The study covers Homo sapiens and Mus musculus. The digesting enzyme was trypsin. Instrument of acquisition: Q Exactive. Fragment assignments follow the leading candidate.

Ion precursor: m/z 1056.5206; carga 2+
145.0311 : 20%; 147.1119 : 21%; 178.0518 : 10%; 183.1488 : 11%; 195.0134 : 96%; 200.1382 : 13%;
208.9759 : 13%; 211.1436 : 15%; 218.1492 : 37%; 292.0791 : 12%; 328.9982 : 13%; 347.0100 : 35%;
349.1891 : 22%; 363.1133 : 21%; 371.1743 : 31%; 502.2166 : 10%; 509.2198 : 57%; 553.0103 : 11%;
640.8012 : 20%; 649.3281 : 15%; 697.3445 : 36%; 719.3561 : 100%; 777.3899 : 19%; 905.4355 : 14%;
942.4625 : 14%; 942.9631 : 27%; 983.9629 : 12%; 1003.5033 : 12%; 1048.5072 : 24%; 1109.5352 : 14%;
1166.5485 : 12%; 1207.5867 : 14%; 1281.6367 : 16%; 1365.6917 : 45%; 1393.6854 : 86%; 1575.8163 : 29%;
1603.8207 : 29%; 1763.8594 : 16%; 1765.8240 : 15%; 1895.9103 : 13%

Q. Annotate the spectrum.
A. 147.1119: y1 | 218.1492: y2 | 349.1891: y3 | 509.2198: y4 | 719.3561: y6 | 1003.5033: y9 | 1207.5867: y11 | 942.4625: y16++ | 649.3281: b5 | 777.3899: b6 | 1109.5352: b9 | 1166.5485: b10 | 640.8012: b11++ | 1393.6854: b12 | 697.3445: b12++ | 1603.8207: b14 | 1763.8594: b15 | 200.1382: y2-H2O | 1365.6917: a12 | 1575.8163: a14 | 183.1488: internal-LP-CO | 211.1436: internal-LP | 292.0791: internal-C[+57.0215]M | 363.1133: internal-C[+57.0215]MA | 371.1743: internal-PIC[+57.0215] | 502.2166: internal-PIC[+57.0215]M | 942.9631: y16++ iso1

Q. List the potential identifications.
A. IDRYTQQGFGNLPIC[+57.0215]MAK
Est. probability: 0.99

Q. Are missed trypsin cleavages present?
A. The number of missed sites is 1: after R3.

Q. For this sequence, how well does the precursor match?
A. m/z calculated: 1056.5219. Resulting error: -1.2 ppm.

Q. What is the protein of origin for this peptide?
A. Monofunctional C1-tetrahydrofolate synthase, mitochondrial (MTHFD1L, Q6UB35, Homo sapiens), residues 892 to 909 (shared; other genes: 1).